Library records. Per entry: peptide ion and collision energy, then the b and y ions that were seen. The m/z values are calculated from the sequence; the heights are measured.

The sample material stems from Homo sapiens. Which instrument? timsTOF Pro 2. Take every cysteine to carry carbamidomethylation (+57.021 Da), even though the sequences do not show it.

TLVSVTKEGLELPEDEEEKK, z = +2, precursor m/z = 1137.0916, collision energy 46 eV
275.208, 100 "y2"
404.250, 85 "y3"
500.308, 53 "b5"
533.293, 98 "y4"
906.405, 63 "y7"
915.515, 73 "b9"
1003.458, 63 "y8"
1157.641, 8 "b11"

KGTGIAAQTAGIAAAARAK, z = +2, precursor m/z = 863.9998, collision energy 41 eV
457.277, 21 "b5"
528.314, 83 "b6"
658.399, 90 "y7"
727.410, 68 "b8"
828.505, 62 "y9"
899.542, 100 "y10"
1000.590, 75 "y11"
1199.686, 53 "y13"
1270.723, 87 "y14"
1383.807, 63 "y15"

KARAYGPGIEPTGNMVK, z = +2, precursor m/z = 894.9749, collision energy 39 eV
491.265, 65 "y4"
590.341, 51 "b5"
649.334, 57 "y6"
746.387, 100 "y7"
1043.563, 25 "b10"
1045.535, 91 "y10"
1142.587, 31 "y11"

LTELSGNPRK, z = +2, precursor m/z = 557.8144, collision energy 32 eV
215.139, 30 "b2"
303.214, 52 "y2"
344.182, 40 "b3"
400.267, 46 "y3"
457.266, 25 "b4"
514.310, 49 "y4"
544.298, 23 "b5"
571.331, 65 "y5"
658.363, 100 "y6"
771.447, 50 "y7"
900.490, 24 "y8"
1001.537, 52 "y9"

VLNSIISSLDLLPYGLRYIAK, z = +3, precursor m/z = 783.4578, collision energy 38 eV
527.319, 19 "b5"
540.814, 50 "y9++"
767.953, 26 "y13++"
820.504, 17 "y7"
854.985, 42 "y15++"
911.527, 100 "y16++"
968.069, 47 "y17++"
1011.585, 33 "y18++"
1068.607, 62 "y19++"
1080.620, 31 "y9"
1125.149, 49 "y20++"
1268.746, 42 "b12"

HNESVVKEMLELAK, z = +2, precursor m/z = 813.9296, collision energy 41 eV
252.109, 92 "b2"
460.277, 66 "y4"
468.184, 39 "b4"
567.252, 100 "b5"
666.321, 45 "b6"
794.416, 74 "b7"
833.444, 39 "y7"
923.458, 63 "b8"
961.539, 39 "y8"
1060.607, 17 "y9"
1167.583, 55 "b10"
1246.708, 56 "y11"
1296.625, 34 "b11"
1375.750, 17 "y12"
1489.793, 49 "y13"